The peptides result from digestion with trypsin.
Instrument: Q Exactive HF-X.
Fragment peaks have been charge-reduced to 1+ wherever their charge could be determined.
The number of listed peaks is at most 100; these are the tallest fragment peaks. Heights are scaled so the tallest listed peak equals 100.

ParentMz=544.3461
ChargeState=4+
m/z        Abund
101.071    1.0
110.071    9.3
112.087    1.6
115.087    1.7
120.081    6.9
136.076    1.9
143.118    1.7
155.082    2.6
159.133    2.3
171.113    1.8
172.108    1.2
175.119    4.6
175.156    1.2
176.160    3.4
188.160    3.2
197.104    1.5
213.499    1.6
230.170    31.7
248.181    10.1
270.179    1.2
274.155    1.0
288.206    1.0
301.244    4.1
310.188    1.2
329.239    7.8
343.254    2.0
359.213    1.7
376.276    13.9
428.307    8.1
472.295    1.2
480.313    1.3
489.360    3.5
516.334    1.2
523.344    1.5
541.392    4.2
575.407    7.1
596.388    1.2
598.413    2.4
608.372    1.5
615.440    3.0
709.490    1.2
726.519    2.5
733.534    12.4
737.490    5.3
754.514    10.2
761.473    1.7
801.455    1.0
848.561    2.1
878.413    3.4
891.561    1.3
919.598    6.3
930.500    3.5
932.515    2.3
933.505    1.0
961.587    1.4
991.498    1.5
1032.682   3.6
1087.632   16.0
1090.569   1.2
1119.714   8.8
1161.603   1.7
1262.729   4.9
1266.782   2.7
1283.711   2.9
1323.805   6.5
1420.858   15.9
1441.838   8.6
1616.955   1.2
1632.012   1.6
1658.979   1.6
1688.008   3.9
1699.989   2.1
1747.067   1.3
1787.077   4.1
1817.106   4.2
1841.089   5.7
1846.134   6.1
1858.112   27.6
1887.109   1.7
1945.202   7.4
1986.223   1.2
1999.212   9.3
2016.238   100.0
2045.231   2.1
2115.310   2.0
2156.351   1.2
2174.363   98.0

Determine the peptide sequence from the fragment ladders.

Precursor at m/z 544.3461 and 4+, hence neutral mass 2173.355 Da.

y ions: C-terminus first, starting mass water plus a proton (19.018):
y1 376.276: +357.258 = K(+229.16)
y2 733.534: +357.258 = K(+229.16)
y3 848.561: +115.027 = D
y4 919.598: +71.037 = A
y5 1032.682: +113.084 = L/I
y6 1119.714: +87.032 = S
y7 1266.782: +147.068 = F
y8 1323.805: +57.023 = G
y9 1420.858: +97.053 = P
y 1747.067: +326.209 = a gap (residues unknown)
y 1846.134: +99.067 = V
Last y -> MH+ (whole peptide): 328.23 = V with the terminal +229.16

b ladder as read from the N-terminus, with a proton (1.007) as the base:
b1 329.239: +328.232 = V with the terminal +229.16
b2 428.307: +99.068 = V
b3 541.392: +113.085 = L/I
b4 598.413: +57.021 = G
b5 754.514: +156.101 = R
b 1441.838: +687.324 = a gap (residues unknown)
Subtract the last b ion from the whole peptide (MH+, less water): 714.51 = tentatively K(+229.16) + K(+229.16)

The assignment is (tmt)-VVLGRPGFSIADK(tmt)K(tmt), and calculation gives its mass as 2173.356 Da. These steps cannot tell L from I.

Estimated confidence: 99%
Peaks accounted for: [(112.087, "immonium R-NH3"), (120.081, "immonium F"), (230.170, "tag ion"), (301.244, "a1"), (329.239, "b1"), (376.276, "y1"), (428.307, "b2"), (541.392, "b3"), (598.413, "b4"), (726.519, "a5"), (733.534, "y2"), (737.490, "b5-NH3"), (754.514, "b5"), (848.561, "y3"), (891.561, "b7-NH3"), (919.598, "y4"), (1032.682, "y5"), (1119.714, "y6"), (1266.782, "y7"), (1323.805, "y8"), (1420.858, "y9"), (1441.838, "b12"), (1616.955, "y11-NH3"), (1747.067, "y12"), (1846.134, "y13"), (2174.363, "p")]